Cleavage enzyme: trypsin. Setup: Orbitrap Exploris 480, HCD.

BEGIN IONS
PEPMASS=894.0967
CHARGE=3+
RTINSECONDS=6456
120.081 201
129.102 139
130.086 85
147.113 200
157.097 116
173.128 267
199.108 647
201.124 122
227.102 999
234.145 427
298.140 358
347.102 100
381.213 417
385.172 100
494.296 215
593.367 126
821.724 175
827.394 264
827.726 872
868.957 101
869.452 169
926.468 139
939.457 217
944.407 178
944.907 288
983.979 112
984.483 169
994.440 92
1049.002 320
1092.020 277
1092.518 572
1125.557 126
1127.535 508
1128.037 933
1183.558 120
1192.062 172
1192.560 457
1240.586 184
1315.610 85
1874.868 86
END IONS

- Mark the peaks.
  147.113 [y1], 234.145 [y2], 381.213 [y3], 494.296 [y4], 593.367 [y5], 939.457 [y8], 1125.557 [y10], 1240.586 [y11], 868.957 [y15 2+], 926.468 [y16 2+], 983.979 [y17 2+], 1092.020 [y19 2+], 1127.535 [y20 2+], 1192.062 [y21 2+], 827.394 [y22 3+], 201.124 [b2], 129.102 [y1-H2O], 130.086 [y1-NH3], 1183.558 [y21-NH3 2+], 173.128 [a2], 298.140 [int PEA], 347.102 [int AC[+57.0215]D], 385.172 [int SPEA], 120.081 [imm(F)], 869.452 [y15 2+ isotope], 984.483 [y17 2+ isotope], 1092.518 [y19 2+ isotope], 1128.037 [y20 2+ isotope], 1192.560 [y21 2+ isotope]

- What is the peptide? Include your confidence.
  LSPEASEDDLNRLDSVAC[+57.0215]DVLFSK
Posterior probability: 99%